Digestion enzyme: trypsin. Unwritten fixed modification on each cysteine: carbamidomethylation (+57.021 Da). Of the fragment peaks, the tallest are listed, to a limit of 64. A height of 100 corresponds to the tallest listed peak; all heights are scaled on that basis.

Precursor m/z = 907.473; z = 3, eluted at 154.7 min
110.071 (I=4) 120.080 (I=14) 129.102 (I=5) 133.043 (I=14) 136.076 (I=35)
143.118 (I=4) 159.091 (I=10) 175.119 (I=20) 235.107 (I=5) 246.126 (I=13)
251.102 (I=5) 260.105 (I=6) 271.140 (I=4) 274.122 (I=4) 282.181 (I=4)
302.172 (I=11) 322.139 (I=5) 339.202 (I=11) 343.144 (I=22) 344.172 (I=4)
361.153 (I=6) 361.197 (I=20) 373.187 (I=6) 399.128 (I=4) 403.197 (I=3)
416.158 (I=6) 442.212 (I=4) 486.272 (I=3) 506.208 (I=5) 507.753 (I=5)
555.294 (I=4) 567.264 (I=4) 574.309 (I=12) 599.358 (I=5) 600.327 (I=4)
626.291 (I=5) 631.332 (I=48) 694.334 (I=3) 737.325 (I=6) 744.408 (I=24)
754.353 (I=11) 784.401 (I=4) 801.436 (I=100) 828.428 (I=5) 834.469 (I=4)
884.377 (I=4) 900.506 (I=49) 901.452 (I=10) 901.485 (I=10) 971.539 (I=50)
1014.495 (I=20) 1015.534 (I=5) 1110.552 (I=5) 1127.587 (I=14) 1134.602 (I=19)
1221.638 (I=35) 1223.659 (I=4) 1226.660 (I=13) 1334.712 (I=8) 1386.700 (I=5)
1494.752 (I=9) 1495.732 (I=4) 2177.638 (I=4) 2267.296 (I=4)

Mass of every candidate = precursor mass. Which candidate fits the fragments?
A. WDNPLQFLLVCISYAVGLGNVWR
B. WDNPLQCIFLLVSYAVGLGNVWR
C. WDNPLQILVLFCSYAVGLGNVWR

Best fit: A

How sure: 99%
Assigned peaks: 175.12 is y1, 361.20 is y2, 574.31 is y4, 631.33 is y5, 744.41 is y6, 801.44 is y7, 900.51 is y8, 971.54 is y9, 486.27 is y9^2, 1134.60 is y10, 1221.64 is y11, 1334.71 is y12, 1494.75 is y13, 416.16 is b3, 626.29 is b5, 754.35 is b6, 1014.50 is b8, 1127.59 is b9, 1226.66 is b10, 1386.70 is b11, 344.17 is y2-NH3, 784.40 is y7-NH3, 399.13 is b3-NH3, 737.33 is b6-NH3, 1110.55 is b9-NH3, 274.12 is a2, 235.11 is int YA, 251.10 is int SY, 260.11 is int VC, 271.14 is int GNV, 322.14 is int SYA, 339.20 is int PLQ, 343.14 is int CIS-H2O, 361.15 is int CIS, 373.19 is int LVC, 599.36 is int PLQFL, 120.08 is Imm-F, 133.04 is Imm-C(cam), 136.08 is Imm-Y, 159.09 is Imm-W